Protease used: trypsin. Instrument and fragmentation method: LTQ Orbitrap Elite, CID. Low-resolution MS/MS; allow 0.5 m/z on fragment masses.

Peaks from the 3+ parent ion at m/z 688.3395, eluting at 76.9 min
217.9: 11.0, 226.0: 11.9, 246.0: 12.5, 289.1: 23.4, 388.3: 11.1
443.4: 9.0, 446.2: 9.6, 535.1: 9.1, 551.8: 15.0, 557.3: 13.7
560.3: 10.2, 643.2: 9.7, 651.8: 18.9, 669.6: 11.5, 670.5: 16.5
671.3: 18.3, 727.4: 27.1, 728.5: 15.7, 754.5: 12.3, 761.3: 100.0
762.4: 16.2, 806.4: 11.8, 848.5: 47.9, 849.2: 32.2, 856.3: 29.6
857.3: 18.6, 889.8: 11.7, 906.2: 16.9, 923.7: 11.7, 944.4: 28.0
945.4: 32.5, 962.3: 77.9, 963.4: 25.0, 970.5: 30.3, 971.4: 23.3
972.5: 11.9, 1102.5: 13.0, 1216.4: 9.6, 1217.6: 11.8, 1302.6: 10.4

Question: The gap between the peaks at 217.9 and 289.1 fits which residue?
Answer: gap=71.2; residue=alanine (A); residue mass=71.0

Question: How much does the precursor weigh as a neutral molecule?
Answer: M = (m/z − 1.00728) × 3 = 2061.997 Da.

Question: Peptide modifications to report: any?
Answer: Yes: oxidation on M15.

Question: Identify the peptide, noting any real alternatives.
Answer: RATIDGLENMNSPEM[+15.9949]VAAK
Assignment confidence: 0.99
Runners-up: none found

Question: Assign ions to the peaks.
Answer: 217.9 -> y2, 289.1 -> y3, 388.3 -> y4, 535.1 -> y5, 761.3 -> y7, 848.5 -> y8, 962.3 -> y9, 557.3 -> b5, 727.4 -> b7, 856.3 -> b8, 970.5 -> b9, 1302.6 -> b12, 651.8 -> b12²⁺, 923.7 -> b17²⁺, 728.5 -> b7 iso1, 762.4 -> y7 iso1, 857.3 -> b8 iso1, 963.4 -> y9 iso1, 971.4 -> b9 iso1

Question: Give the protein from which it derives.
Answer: Small ribosomal subunit protein uS5 (rpsE, P0A7W3), residues 138 to 156.